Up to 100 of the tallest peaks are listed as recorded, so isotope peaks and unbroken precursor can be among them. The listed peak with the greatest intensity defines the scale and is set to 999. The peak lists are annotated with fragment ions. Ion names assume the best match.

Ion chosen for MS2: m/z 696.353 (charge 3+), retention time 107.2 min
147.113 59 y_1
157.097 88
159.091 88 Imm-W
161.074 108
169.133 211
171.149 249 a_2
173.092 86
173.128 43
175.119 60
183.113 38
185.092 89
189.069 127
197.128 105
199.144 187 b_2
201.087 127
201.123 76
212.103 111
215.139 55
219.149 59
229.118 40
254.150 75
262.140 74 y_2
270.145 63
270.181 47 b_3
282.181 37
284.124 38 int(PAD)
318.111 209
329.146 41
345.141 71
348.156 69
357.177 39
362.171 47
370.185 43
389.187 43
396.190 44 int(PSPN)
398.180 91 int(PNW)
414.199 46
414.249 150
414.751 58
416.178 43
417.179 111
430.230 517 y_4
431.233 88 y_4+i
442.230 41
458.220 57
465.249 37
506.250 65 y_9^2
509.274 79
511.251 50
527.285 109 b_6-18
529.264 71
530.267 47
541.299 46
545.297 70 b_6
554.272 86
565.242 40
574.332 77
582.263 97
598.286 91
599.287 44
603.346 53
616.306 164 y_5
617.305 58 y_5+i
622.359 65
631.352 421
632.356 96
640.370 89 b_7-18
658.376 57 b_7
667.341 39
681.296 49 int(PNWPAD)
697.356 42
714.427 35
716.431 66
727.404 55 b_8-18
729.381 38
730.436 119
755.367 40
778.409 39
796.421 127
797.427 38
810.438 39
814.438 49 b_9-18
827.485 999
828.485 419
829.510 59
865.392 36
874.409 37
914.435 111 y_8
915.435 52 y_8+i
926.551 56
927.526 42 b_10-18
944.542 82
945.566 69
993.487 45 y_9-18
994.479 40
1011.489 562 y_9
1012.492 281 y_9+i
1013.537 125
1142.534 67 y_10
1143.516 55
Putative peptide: VVATSSISSIMPSPNWPADK, 99%
Modifications: none | Molecular formula: C92H147N23O30S | Theoretical neutral mass: 2086.0405 Da | Share of listed intensity explained: 34% | Backbone bonds with an ion: 11 of 19 | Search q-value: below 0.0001
Another precursor seems to contribute: AEFVDIINAATVK, charge 2, m/z 695.88; its peaks: 201.087 (b_2), 348.156 (b_3), 603.346 (y_6), 716.431 (y_7), 829.510 (y_8), 944.542 (y_9)

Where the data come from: The sample material stems from Glycine max. Sample conditions: material: leaf; setting: growth chamber, vermiculite; time: 28 days after planting. The digest was prepared with trypsin. The data come from Q Exactive HF.